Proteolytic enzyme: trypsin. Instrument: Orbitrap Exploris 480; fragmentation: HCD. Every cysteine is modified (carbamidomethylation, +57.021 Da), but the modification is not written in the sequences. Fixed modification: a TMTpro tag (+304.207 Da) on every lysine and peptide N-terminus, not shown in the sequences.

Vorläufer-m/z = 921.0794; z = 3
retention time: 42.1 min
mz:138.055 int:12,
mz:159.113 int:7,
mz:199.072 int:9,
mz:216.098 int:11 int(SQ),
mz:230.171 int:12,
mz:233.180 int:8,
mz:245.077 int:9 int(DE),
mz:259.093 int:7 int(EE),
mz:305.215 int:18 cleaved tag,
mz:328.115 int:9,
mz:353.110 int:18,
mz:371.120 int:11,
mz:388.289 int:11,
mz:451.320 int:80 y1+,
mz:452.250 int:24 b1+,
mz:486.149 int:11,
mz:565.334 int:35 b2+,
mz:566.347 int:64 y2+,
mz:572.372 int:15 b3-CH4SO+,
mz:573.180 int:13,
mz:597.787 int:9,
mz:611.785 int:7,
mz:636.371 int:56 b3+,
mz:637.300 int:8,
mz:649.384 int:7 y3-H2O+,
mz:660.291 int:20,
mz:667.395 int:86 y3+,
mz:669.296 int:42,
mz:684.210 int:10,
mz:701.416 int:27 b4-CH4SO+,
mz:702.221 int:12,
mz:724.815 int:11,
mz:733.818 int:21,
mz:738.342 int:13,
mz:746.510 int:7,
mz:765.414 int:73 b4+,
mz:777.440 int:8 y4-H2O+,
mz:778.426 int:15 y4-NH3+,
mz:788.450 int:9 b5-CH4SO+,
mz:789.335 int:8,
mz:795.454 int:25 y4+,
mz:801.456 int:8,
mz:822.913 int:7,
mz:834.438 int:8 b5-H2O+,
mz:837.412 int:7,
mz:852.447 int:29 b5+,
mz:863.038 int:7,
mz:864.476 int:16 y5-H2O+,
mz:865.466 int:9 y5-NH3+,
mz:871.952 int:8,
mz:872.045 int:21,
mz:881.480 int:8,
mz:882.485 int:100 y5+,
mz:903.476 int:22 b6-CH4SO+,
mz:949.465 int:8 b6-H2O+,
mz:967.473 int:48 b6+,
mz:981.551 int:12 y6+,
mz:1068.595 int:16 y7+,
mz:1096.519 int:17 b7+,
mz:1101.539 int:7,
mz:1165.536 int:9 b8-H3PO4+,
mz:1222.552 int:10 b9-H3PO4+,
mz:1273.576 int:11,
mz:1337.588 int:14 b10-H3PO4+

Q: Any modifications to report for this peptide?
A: Yes. Reportable: oxidation on M1 and phosphorylation on S8.

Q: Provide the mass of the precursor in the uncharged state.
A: 2760.216 Da, which is the difference m/z − 1.00728 multiplied by 3.

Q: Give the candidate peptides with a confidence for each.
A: M[Oxidation]LAESDES[Phospho]GDEESVSQTDK
Confidence in the match: near certain, 99%

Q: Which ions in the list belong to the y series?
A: y1, y2, y3, y4, y5, y6 and y7.

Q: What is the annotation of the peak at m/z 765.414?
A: Peak at m/z 765.414, assigned b4+: the first 4 residues (MLAE), charge 1+.